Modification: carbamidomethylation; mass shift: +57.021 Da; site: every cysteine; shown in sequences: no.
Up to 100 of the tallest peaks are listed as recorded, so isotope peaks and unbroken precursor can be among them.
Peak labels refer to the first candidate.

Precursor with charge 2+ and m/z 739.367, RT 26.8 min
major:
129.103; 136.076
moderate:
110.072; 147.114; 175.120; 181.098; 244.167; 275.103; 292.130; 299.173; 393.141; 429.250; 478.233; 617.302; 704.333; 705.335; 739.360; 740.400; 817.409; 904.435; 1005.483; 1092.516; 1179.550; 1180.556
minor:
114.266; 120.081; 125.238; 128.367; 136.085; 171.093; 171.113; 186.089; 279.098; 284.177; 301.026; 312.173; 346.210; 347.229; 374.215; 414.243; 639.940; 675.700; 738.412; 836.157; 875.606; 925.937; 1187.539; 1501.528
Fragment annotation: b2 (171.11), y1 (175.12), b3 (299.17), y3 (374.22), y6 (617.30), y7 (704.33), y7+i (705.34), y8 (817.41), y9 (904.44), y10 (1005.48), y11 (1092.52), y12 (1179.55), y12+i (1180.56)
Top candidate: LGQSSTSLSGGEAQR (0.99)
Formula: C58H100N20O25 | Calculated mass: 1476.7168 Da | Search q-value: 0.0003

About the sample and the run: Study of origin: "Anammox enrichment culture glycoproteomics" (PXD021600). Species listed for the study: Candidatus Kuenenia stuttgartensis and Candidatus Brocadia sapporoensis. The sample: material: enrichment culture biomass. Proteolysis was carried out with trypsin. For these measurements the instrument was Q Exactive and fragmentation was done by HCD.